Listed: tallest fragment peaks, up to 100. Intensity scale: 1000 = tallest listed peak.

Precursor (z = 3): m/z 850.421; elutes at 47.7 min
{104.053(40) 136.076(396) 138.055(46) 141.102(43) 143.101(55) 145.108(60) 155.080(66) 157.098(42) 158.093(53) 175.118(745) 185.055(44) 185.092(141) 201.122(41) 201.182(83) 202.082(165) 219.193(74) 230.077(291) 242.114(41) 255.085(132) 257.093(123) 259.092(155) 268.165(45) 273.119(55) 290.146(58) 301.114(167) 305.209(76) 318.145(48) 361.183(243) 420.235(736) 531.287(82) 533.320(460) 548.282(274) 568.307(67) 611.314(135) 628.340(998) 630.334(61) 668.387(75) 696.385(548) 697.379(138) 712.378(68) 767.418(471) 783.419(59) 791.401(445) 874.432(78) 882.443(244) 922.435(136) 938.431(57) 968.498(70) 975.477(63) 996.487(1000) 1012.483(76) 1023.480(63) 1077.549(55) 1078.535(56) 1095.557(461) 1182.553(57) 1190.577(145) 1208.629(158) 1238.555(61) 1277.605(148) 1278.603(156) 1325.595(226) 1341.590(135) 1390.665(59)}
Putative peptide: [iTRAQ8plex]-DLYAN[Deamidated]NVLSGGTTM[Oxidation]YPGIADR - 0.95
Modifications: an iTRAQ 8-plex tag on the N-terminus, deamidation on N5 and oxidation on M14
Formula: C103[13C]7H173N28[15N]O38S
Monoisotopic mass: 2548.2422 Da
Matched intensity: 80%
Cleavages seen: 15 of 20
Residues the ladder does not order: S9-T13, G17-I18
Marked peaks:
immonium M	104.053
immonium Y	136.076
int PG	155.080
y1-NH3	158.093
y1	175.118
int LS	201.122
int SGG	202.082
int N[Deamidated]N	230.077
int PGI	268.165
y2-NH3	273.119
y2	290.146
int AN[Deamidated]N	301.114
whole tag	305.209
int YPG	318.145
y3	361.183
b1	420.235
y5	531.287
b2	533.320
y6-NH3	611.314
y6	628.340
a3	668.387
b3	696.385
b4	767.418
y7	791.401
y8-CH4SO	874.432
b5	882.443
y8	938.431
a6	968.498
y9-CH4SO	975.477
b6	996.487
b7-H2O	1077.549
b7-NH3	1078.535
b7	1095.557
y12-CH4SO	1190.577
b8	1208.629
y13-CH4SO	1277.605
y13-CH4SO iso1	1278.603
y13	1341.590

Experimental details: The protein sample was treated with trypsin for digestion. Data were collected on Q Exactive.